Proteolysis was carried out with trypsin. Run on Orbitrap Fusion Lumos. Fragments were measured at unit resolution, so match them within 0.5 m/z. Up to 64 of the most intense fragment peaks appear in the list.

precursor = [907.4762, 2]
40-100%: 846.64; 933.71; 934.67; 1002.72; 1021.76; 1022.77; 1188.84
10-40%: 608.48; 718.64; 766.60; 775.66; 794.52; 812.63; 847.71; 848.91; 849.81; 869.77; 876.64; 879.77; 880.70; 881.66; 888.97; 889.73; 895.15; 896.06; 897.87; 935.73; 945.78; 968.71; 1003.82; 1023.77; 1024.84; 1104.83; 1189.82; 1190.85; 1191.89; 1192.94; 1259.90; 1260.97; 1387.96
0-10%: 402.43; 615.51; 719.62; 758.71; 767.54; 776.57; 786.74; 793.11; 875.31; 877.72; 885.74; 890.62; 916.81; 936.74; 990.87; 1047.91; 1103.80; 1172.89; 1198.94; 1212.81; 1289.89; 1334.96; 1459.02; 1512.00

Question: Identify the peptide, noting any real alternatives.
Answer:
#1 EILAQAWGVDESIVQR (99%)

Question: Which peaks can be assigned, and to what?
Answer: 1002.72: y9; 1188.84: y10; 846.64: y7; 1259.90: y11; 1003.82: y9 iso1; 1189.82: y10 iso1; 1260.97: y11 iso1; 812.63: b7; 608.48: b6-H2O; 968.71: b9; 794.52: b7-H2O; 945.78: y8; 869.77: b8; 847.71: y7 iso1; 1387.96: y12; 786.74: y14++; 402.43: y3; 1212.81: b11; 1459.02: y13; 1512.00: b14

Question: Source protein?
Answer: Cupin type-1 domain-containing protein (SELMODRAFT_271983, D8SXY6), residues 210 to 225; it is shared, with other genes numbering 1.

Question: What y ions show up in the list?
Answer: y3, y7, y8, y9, y10, y11, y12, y13 and y14.

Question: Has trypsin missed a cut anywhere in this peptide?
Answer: None were missed.

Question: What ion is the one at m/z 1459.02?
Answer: The signal at m/z 1459.02 is annotated y13: the last 13 residues (AQAWGVDESIVQR), charge 1+.